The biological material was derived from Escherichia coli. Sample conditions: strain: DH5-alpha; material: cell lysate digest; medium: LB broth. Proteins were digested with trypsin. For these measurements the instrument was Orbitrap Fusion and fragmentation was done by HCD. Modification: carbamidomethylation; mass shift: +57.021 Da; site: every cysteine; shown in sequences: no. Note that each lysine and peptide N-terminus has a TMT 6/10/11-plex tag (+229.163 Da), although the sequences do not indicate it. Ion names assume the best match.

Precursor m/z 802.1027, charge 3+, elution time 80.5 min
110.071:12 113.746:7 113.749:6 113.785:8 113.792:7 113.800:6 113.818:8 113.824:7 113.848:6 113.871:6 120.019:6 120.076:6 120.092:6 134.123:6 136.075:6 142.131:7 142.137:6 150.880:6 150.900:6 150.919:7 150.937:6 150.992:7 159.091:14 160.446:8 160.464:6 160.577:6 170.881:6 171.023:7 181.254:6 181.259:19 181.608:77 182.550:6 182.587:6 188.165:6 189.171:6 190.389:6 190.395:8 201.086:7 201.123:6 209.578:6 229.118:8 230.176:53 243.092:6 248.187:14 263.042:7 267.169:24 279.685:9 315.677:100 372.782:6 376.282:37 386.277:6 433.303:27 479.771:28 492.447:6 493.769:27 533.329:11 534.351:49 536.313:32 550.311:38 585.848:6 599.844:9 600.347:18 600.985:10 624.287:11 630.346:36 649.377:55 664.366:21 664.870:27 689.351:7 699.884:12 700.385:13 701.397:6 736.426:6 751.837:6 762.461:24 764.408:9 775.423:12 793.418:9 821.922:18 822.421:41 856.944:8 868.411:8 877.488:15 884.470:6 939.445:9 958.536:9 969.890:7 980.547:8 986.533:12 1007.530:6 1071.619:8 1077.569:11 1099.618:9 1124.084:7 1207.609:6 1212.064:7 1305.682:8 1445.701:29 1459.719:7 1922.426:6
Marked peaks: immonium W 159.091, b3(2+) 315.677, y1 376.282, b1 386.277, y2 433.303, b6(2+) 493.769, y3 534.351, b7(2+) 550.311, b8(2+) 599.844, b3 630.346, y4 649.377, b9(2+) 664.366, b9(2+) isotope 664.870, b10(2+) 699.884, b10(2+) isotope 700.385, y5 762.461, b11(2+) 764.408, b12(2+) 821.922, y6 877.488, a6 958.536, b6 986.533, a7 1071.619, y8 1077.569, b7 1099.618, y10 1305.682
Ranking:
1. REN(+0.98)GLWIVEAEDIDTGK (99%)
Backbone bonds with an ion: 13 of 16
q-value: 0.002
Organism: Escherichia coli
Observed mass: 2403.286 Da